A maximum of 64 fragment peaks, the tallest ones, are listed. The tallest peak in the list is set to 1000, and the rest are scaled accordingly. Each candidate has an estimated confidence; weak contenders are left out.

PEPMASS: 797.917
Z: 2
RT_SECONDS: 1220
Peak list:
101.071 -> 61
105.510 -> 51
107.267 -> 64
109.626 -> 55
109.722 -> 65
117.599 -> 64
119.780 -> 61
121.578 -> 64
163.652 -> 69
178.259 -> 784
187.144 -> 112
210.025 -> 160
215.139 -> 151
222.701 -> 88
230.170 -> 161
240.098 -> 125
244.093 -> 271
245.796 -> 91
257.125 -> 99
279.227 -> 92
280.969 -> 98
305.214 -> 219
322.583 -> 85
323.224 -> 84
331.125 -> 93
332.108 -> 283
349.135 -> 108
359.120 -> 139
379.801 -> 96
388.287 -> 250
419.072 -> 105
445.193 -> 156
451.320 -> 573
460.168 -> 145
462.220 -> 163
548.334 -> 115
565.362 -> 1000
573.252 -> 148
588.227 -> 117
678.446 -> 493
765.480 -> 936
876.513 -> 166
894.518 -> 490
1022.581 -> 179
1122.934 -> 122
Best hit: ITDDQQESLNK(+304.21) [0.99]
Modified residues: a TMTpro tag on K11
Molecular formula: C60[13C]7H112N16[15N]2O26
Monoisotopic mass: 1593.8171 Da
Share of listed intensity explained: 63%
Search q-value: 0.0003
Protein's organism: Mus musculus
Peak assignments:
y1: 451.320
y2: 565.362
y3: 678.446
y4: 765.480
y5: 894.518
y6: 1022.581
b2: 215.139
b4: 445.193
b5: 573.252
y2-17: 548.334
y5-18: 876.513
a2: 187.144
int(DQ): 244.093
int(QQ): 257.125
int(TDD): 332.108
int(DDQ): 359.120
int(TDDQ): 460.168
imm. Q: 101.071
intact tag: 305.214

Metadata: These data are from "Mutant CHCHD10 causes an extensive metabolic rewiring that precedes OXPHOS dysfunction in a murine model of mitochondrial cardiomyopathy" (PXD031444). The biological source of the sample is Mus musculus. Recorded for this sample: material: heart. Digestion was done with trypsin. Which instrument and fragmentation? Orbitrap Fusion Lumos and HCD.